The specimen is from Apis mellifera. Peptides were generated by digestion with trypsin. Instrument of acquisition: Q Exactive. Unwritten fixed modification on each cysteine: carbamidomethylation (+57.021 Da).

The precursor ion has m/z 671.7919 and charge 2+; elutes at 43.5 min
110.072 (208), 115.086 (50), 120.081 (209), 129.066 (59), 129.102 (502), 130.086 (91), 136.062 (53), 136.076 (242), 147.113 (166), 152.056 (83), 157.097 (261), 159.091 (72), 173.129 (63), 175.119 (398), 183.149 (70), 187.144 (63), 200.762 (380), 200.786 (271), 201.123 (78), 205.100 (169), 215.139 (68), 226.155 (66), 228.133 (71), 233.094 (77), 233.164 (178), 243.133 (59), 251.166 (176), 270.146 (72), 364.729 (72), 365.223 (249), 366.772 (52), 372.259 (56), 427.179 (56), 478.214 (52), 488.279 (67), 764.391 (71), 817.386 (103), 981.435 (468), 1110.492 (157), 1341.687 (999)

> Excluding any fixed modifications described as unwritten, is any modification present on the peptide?
No, there is none to report.

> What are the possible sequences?
1. TMEGCFEEIAR 0.99

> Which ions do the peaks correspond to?
immonium F = 120.081; y1+ = 175.119; a2+ = 205.100; b2+ = 233.094; y4+ = 488.279; y6+ = 764.391; y8+ = 981.435; y9+ = 1110.492

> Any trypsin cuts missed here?
The peptide contains none.

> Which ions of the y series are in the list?
y1, y4, y6, y8 and y9.

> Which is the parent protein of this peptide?
DNA damage-binding protein 1 (LOC412593, A0A7M7H0N7), residues 938 to 948.

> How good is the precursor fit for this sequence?
The m/z should be 671.7919 in theory, so the error is -0.1 ppm.